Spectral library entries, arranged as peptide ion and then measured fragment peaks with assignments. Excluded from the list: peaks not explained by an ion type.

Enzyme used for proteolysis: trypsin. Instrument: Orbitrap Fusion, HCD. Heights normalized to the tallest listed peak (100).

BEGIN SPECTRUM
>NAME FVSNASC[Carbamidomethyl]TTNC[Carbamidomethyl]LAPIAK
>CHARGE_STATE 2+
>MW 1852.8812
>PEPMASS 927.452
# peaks
183.1481(5) [internal-PI-28]
186.0862(3) [internal-NA]
200.1382(4) [y2-18]
202.0811(15) [internal-SN]
211.1430(4) [internal-PI]
218.1487(27) [y2]
219.1481(40) [a2]
247.1427(21) [b2]
273.1180(17) [internal-SNA]
282.1797(10) [internal-LAP]
316.1640(3) [b3-18]
331.2323(4) [y3]
334.1745(7) [b3]
360.1496(3) [internal-SNAS]
372.1861(4) [internal-VSNA]
428.2848(100) [y4]
430.2068(3) [b4-18]
448.2171(3) [b4]
499.3218(26) [y5]
502.2281(4) [b5-17]
519.2539(11) [b5]
612.4053(6) [y6]
772.4351(8) [y7]
886.4777(10) [y8]
987.5235(15) [y9]
1088.5717(20) [y10]
1248.6008(21) [y11]
1318.6129(3) [y12-17]
1335.6323(36) [y12]
1406.6693(11) [y13]
1520.7108(4) [y14]
1590.7245(3) [y15-17]
1607.7461(12) [y15]
END SPECTRUM
Confidence: very strong, 99%